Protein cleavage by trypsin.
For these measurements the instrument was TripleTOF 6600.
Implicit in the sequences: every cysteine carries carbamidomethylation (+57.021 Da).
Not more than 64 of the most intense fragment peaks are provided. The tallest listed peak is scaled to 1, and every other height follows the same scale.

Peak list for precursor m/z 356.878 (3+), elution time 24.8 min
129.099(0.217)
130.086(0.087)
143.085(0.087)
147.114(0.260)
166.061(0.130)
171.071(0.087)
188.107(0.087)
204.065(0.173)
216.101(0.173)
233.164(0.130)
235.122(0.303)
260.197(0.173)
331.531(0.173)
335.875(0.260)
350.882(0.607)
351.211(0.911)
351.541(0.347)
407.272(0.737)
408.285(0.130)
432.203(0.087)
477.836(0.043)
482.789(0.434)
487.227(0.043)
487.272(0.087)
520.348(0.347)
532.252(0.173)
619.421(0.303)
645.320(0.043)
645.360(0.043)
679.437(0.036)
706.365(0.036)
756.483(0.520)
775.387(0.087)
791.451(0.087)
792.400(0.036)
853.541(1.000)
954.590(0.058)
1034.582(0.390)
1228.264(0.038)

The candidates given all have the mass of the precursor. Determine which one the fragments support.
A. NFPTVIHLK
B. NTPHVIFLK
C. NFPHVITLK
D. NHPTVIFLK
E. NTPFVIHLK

Option B: NTPHVIFLK. b and y ions with a match: 3 for A, 9 for B, 3 for C, 6 for D and 6 for E.

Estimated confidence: 0.99
Labelled peaks: 853.541 (y7), 351.211 (precursor-NH3 3+), 407.272 (y3), 350.882 (precursor-H2O 3+), 756.483 (y6), 520.348 (y4), 235.122 (internal-PH), 619.421 (y5), 147.114 (y1), 216.101 (b2), 260.197 (y2), 532.252 (b5-NH3), 130.086 (y1-NH3), 188.107 (a2), 432.203 (b4-H2O), 954.590 (y8), 792.400 (b7-NH3)